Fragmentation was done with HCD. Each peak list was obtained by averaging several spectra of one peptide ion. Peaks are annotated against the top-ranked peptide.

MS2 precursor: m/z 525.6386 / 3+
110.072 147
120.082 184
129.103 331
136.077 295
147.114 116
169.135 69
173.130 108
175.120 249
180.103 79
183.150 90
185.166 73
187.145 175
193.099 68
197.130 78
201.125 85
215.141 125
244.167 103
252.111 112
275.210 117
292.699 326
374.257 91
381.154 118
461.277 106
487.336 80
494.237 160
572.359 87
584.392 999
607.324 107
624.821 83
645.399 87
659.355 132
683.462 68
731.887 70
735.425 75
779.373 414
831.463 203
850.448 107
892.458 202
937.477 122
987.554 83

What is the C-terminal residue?
R (arginine).

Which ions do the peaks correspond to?
110.07 -> immonium H; 169.14 -> internal VP-CO; 175.12 -> y1; 197.13 -> internal VP; 252.11 -> b2; 292.70 -> y5++; 374.26 -> y3; 381.15 -> b3; 487.34 -> y4; 494.24 -> b4; 584.39 -> y5; 607.32 -> b5; 683.46 -> y6; 779.37 -> b7; 892.46 -> b8

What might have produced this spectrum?
NHEIIGDIVPLAKR (99%)

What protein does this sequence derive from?
Imidazole glycerol phosphate synthase subunit HisF (hisF, P60664), residues 25 to 38.